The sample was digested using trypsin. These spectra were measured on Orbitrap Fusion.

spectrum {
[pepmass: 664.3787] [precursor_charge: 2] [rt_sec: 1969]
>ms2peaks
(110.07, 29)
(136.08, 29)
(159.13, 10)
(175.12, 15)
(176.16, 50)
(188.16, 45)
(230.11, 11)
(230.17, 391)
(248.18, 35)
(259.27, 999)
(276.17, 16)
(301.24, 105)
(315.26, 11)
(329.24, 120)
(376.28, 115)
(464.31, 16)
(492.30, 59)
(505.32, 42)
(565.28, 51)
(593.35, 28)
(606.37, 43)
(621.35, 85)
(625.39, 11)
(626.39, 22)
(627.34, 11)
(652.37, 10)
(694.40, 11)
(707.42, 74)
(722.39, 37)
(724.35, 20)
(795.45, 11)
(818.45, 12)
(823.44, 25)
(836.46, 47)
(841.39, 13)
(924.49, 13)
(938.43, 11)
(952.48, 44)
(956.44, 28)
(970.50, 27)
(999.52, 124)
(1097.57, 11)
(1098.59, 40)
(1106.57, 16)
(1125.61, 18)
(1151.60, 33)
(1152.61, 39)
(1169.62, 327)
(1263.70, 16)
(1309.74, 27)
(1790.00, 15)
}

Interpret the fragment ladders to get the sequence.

The precursor ion (m/z 664.3787, charge 2+) has a neutral mass of 1326.743 Da.

The y-ion series, read from the C-terminus, with a start of 19.018 (water plus a proton):
y1 376.28: +357.26 = K(+229.16)
y2 505.32: +129.04 = E
y3 606.37: +101.05 = T
y4 707.42: +101.05 = T
y5 836.46: +129.04 = E
y6 999.52: +163.06 = Y
MH+ exceeds the last y ion by 328.23, corresponding to V with the terminal +229.16

From a start of one proton (1.007), the b ions read from the N-terminal end:
b1 329.24: +328.23 = V with the terminal +229.16
b2 492.30: +163.06 = Y
b3 621.35: +129.05 = E
b4 722.39: +101.04 = T
b5 823.44: +101.05 = T
b6 952.48: +129.04 = E
Difference between MH+ less water and the last b ion: 357.26 = K(+229.16)

Match = (tmt)-VYETTEK(tmt), mass (calc.) = 1326.744 Da.

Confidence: confident
Marked peaks:
tag ion 230.17
y(6) 999.52
b(1) 329.24
y(1) 376.28
a(1) 301.24
b(3) 621.35
y(4) 707.42
b(2) 492.30
y(5) 836.46
b(6) 952.48
y(3) 606.37
y(2) 505.32
b(4) 722.39
Y immonium 136.08
a(3) 593.35
b(5) 823.44
a(2) 464.31
a(6) 924.49
y(5)-H2O 818.45
a(4) 694.40
a(5) 795.45